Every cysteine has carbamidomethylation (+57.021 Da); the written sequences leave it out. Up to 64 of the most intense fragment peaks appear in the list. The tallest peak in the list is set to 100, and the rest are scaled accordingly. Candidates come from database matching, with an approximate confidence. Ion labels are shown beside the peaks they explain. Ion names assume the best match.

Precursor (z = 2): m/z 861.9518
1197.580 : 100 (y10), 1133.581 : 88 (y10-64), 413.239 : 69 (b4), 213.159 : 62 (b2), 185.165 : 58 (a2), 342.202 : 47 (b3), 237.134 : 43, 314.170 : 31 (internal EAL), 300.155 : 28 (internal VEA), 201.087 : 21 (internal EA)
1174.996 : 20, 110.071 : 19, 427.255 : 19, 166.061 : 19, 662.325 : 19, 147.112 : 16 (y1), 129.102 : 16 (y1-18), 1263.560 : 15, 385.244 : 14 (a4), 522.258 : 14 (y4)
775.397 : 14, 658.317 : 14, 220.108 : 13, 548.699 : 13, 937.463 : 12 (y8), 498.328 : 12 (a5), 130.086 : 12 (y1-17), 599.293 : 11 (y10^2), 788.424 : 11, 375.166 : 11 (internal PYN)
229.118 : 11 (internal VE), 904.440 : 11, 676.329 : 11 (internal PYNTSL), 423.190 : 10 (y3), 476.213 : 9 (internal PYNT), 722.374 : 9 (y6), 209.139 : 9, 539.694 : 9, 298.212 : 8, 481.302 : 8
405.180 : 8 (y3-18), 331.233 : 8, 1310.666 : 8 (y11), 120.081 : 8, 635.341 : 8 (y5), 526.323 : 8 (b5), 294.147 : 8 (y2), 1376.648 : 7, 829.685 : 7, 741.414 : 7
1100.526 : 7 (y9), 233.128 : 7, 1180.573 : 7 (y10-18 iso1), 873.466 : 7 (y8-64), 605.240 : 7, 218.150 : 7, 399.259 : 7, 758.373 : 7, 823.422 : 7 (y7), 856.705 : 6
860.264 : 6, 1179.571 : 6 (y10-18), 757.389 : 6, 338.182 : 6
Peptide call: LVEALPYNTSLVEM[Oxidation]K
Reliability: firm, 99%
Lower-ranked matches: none in contention
Molecular formula: C77H127N17O25S
Precursor error: -1.1 ppm
Matched intensity: 67%
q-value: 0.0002
Stretches of unproven order: L1-V2

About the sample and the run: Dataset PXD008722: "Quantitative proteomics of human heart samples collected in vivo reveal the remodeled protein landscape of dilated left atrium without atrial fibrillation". The sample comes from Homo sapiens. The digesting enzyme was trypsin. Instrument: Q Exactive; fragmentation: HCD.